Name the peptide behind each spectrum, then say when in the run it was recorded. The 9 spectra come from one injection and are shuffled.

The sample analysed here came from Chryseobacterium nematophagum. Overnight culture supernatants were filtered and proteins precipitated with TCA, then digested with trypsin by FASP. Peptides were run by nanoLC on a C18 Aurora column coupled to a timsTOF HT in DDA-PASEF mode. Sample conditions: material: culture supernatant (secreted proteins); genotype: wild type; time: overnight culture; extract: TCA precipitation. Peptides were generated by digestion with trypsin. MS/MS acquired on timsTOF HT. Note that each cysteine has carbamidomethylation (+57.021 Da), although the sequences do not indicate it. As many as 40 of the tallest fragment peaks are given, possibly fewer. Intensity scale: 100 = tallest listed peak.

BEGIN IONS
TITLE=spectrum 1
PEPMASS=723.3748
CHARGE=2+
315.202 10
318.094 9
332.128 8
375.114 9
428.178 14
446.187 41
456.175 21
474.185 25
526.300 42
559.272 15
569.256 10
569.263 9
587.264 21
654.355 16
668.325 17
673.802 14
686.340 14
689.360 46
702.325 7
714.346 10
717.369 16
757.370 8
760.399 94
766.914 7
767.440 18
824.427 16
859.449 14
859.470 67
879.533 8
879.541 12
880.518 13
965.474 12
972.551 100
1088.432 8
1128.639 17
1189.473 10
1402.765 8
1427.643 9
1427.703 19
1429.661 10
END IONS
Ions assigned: y3 = 315.202; y5 = 526.300; y6 = 689.360; y7 = 760.399; y8 = 859.470; y9 = 972.551; y11 = 1128.639; b3 = 318.094; b4 = 375.114; b5 = 474.185; b6 = 587.264; b7 = 686.340; b8 = 757.370; b5-H2O = 456.175; b6-H2O = 569.256; b7-H2O = 668.325; a5 = 446.187; a6 = 559.272
Top hit: SDDGVLVAYPNPAK
Chance of being right: 99%
Not ruled out: none close
Elution time: 36.4 minutes

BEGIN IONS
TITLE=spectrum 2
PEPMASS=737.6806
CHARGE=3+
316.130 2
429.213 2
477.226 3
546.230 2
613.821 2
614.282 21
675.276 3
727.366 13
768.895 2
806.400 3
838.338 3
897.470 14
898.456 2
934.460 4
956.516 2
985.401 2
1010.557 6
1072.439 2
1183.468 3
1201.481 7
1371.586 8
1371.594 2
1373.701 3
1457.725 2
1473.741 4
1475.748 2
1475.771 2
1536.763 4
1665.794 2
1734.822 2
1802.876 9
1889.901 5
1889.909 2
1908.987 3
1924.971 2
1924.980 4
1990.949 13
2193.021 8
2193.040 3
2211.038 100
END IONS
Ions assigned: y4 = 477.226; y5 = 614.282; y6 = 727.366; y8 = 897.470; y9 = 1010.557; y11++ = 613.821; y12 = 1373.701; y13 = 1536.763; y14 = 1665.794; y15 = 1802.876; y16 = 1889.901; y17 = 1990.949; b5 = 546.230; b6 = 675.276; b7 = 838.338; b8 = 985.401; b9 = 1072.439; b10 = 1201.481; b12 = 1371.586; b15 = 1734.822; b10-H2O = 1183.468; precursor = 2211.038
Top hit: GYTSHEYFSEIGIIHMNGR
Chance of being right: 99%
Not ruled out: none close
Elution time: 40.6 minutes

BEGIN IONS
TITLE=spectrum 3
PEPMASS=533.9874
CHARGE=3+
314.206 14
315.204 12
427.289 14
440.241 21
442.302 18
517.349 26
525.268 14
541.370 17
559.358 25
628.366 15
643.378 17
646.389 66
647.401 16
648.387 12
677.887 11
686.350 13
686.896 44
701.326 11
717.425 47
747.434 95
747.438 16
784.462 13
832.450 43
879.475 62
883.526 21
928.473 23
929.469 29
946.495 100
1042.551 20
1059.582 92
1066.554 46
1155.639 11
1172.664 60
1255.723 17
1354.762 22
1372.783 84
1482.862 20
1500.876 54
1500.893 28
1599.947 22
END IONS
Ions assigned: y5 = 559.358; y6 = 646.389; y7 = 717.425; y8 = 832.450; y9 = 946.495; y10 = 1059.582; y11 = 1172.664; y12++ = 643.378; y13 = 1372.783; y13++ = 686.896; y14 = 1500.876; b3 = 315.204; b5 = 541.370; b8 = 883.526; b13 = 1354.762; b13++ = 677.887; y9-NH3 = 929.469; y10-NH3 = 1042.551; y11-NH3 = 1155.639; y14-H2O = 1482.862; precursor = 1599.947; SII internal = 314.206; SIII internal = 427.289; KSII internal = 442.302
Top hit: VKSIIINDASGKQVK
Chance of being right: 99%
Not ruled out: none close
Elution time: 22.5 minutes

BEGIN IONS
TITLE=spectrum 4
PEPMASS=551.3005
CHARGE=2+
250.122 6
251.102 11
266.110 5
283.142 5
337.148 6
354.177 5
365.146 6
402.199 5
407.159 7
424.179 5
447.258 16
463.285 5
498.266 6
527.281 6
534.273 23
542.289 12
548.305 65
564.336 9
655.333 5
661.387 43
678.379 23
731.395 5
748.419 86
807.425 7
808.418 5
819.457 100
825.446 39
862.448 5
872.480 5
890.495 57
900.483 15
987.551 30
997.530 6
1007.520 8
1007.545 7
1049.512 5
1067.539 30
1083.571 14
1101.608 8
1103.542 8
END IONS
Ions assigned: y4 = 447.258; y5 = 548.305; y6 = 661.387; y7 = 748.419; y8 = 819.457; y9 = 890.495; y10 = 987.551; b3 = 283.142; b4 = 354.177; b7 = 655.333; y7-NH3 = 731.395; y9-H2O = 872.480; b3-NH3 = 266.110; b4-NH3 = 337.148; b5-NH3 = 424.179; precursor-H2O++ = 542.289; TTAQ internal = 402.199
Top hit: NPAASITTAQK
Chance of being right: 99%
Not ruled out: none close
Further peaks fit a co-eluting peptide: DYFNTSTKK (2+, m/z 552.27): y4 = 463.285; y5 = 564.336; y6 = 678.379; y7 = 825.446
Elution time: 20.8 minutes

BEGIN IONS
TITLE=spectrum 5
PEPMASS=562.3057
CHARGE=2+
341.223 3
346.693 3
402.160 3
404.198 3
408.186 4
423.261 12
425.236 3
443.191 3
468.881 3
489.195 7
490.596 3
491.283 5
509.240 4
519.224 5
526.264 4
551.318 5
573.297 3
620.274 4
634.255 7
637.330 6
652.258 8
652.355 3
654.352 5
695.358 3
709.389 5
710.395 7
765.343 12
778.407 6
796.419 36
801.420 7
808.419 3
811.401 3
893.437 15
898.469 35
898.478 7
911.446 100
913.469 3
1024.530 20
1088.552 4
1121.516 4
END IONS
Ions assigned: y3 = 423.261; y5 = 551.318; y7 = 709.389; y8 = 796.419; y9 = 911.446; y10 = 1024.530; y8-H2O = 778.407; y9-H2O = 893.437
Top hit: VIDSGTGAYLK
Chance of being right: 99%
Not ruled out: none close
Elution time: 28.0 minutes

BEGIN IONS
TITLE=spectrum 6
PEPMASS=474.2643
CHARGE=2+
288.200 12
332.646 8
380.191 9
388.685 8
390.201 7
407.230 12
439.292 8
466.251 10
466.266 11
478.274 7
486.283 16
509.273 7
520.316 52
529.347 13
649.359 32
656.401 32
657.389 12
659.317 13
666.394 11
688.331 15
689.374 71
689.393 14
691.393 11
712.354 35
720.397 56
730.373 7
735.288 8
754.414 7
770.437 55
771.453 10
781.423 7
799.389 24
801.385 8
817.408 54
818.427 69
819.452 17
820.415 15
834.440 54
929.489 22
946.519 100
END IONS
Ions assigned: y3 = 407.230; y4 = 520.316; y5 = 649.359; y6 = 720.397; y7 = 834.440; y3-NH3 = 390.201; y6-CH4SO = 656.401; y7-CH4SO = 770.437; y7-NH3 = 817.408
Top hit: INAEILM[Oxidation]K
Chance of being right: 99%
Not ruled out: none close
Elution time: 29.2 minutes

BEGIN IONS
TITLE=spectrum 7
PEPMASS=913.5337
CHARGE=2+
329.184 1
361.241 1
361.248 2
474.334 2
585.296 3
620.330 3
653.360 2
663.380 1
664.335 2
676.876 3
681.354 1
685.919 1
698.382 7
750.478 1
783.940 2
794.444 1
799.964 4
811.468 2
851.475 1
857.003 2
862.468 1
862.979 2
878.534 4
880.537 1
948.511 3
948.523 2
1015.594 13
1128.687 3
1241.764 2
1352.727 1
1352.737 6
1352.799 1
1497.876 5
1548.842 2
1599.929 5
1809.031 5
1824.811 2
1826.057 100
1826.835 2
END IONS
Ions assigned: y3 = 361.248; y4 = 474.334; y6 = 750.478; y8 = 878.534; y9 = 1015.594; y10 = 1128.687; y11 = 1241.764; y13 = 1497.876; y14++ = 799.964; y15++ = 857.003; b3 = 329.184; b5 = 585.296; b6 = 698.382; b7 = 811.468; b8 = 948.523; b11++ = 620.330; b12 = 1352.727; b12++ = 676.876; b14++ = 783.940; y12-NH3 = 1352.799; b6-NH3 = 681.354; b7-NH3 = 794.444; b14-H2O = 1548.842; precursor = 1826.057
Top hit: INTQQLIHGAYLITIK
Chance of being right: 99%
Not ruled out: none close
Elution time: 47.7 minutes

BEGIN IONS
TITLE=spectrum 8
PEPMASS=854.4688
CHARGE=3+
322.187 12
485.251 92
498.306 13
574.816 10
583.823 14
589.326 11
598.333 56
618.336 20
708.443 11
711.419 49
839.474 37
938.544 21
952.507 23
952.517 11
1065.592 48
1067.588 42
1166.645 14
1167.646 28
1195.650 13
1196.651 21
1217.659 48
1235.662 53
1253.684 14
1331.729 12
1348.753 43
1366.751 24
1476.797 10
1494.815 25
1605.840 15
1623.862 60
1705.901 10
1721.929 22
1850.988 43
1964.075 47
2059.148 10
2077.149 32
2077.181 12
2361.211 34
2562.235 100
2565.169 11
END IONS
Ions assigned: y2 = 322.187; y3 = 485.251; y4 = 598.333; y5 = 711.419; y6 = 839.474; y7 = 938.544; y8 = 1067.588; y9 = 1195.650; b5 = 498.306; b7 = 708.443; b9 = 952.507; b10 = 1065.592; b11 = 1166.645; b11++ = 583.823; b12 = 1253.684; b13 = 1366.751; b14 = 1494.815; b15 = 1623.862; b17 = 1850.988; b18 = 1964.075; b19 = 2077.149; y9-H2O++ = 589.326; y14-NH3 = 1721.929; b11-H2O++ = 574.816; b12-H2O = 1235.662; b12-H2O++ = 618.336; b13-H2O = 1348.753; b14-H2O = 1476.797; b15-H2O = 1605.840; b16-NH3 = 1705.901; b19-H2O = 2059.148
Top hit: KALNAPIDELTSLQEVQILYFR
Chance of being right: 99%
Not ruled out: none close
Elution time: 60.9 minutes

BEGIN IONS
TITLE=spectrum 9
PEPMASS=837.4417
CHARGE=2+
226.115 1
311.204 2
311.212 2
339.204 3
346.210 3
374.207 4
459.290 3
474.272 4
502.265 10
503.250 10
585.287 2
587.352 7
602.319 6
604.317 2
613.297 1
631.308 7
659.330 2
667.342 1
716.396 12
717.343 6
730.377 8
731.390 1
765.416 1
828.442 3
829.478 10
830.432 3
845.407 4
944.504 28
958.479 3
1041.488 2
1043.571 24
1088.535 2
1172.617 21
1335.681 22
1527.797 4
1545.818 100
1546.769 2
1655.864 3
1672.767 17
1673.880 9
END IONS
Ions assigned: y3 = 346.210; y4 = 459.290; y5 = 587.352; y6 = 716.396; y7 = 829.478; y8 = 944.504; y9 = 1043.571; y10 = 1172.617; y11 = 1335.681; y13 = 1545.818; b3 = 226.115; b4 = 339.204; b5 = 502.265; b6 = 631.308; b7 = 730.377; b8 = 845.407; b9 = 958.479; y11-H2O++ = 659.330; b6-H2O = 613.297; a5 = 474.272; precursor-H2O++ = 828.442; precursor = 1673.880; PLY internal = 374.207; PLYE internal = 503.250; PLYEV internal = 602.319; PLYEVD internal = 717.343
Top hit: GAPLYEVDIEQLQAK
Chance of being right: 99%
Not ruled out: none close
Elution time: 45.0 minutes